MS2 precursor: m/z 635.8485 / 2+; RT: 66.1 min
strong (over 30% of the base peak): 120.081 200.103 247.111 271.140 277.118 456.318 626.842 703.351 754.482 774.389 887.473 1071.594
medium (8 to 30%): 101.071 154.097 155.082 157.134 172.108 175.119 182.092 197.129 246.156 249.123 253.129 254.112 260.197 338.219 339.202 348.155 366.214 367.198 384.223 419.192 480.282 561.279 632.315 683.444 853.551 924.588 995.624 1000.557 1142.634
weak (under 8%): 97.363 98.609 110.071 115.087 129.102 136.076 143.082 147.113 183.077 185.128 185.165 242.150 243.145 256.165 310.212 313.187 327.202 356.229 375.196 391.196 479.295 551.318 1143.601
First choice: QAAILAAAWEAR, 99%
Modified residues: none
Molecular formula: C57H91N17O16
Theoretical neutral mass: 1269.6830 Da
Mass error: -0.4 ppm
Cleavages seen: 11 of 11
From protein: Endolytic murein transglycosylase (mltG, A1B643)
Organism: Paracoccus denitrificans
Interpreted peaks:
mz,ion
101.071,a1
115.087,internal AA-CO
143.082,internal AA
157.134,internal AI-CO
172.108,a2
175.119,y1
182.092,b2-H2O
183.077,b2-NH3
185.128,internal AI
200.103,b2
243.145,a3
246.156,y2
253.129,b3-H2O
254.112,b3-NH3
256.165,internal AAI
271.140,b3
327.202,internal LAAA
356.229,a4
366.214,b4-H2O
367.198,b4-NH3
375.196,y3
384.223,b4
479.295,b5-H2O
480.282,b5-NH3
551.318,b6-NH3
561.279,y4
626.842,precursor-H2O^2+
632.315,y5
703.351,y6
774.389,y7
887.473,y8
1000.557,y9
1071.594,y10
1142.634,y11
Probably co-isolated: FEAAVAGGIPVIK, charge 2, m/z 636.37; its peaks: y1 147.113, y2 260.197, b2 277.118, b3 348.155, b4 419.192, y4 456.318, y7 683.444, y8 754.482, y9 853.551, y10 924.588, y11 995.624

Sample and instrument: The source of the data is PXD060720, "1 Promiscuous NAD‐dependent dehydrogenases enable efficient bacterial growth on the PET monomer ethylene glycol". The sample under study is from Paracoccus denitrificans SD1. Cell pellets lysed in detergent with heat and sonication, reduced (TCEP), alkylated (iodoacetamide), SP3 cleanup and tryptic digest, C18 desalting; nanoLC C18 reversed-phase, Orbitrap, data-independent acquisition. Sample conditions: material: cells. Proteolysis: trypsin. MS instrument: Orbitrap Exploris 480 | fragmentation: HCD.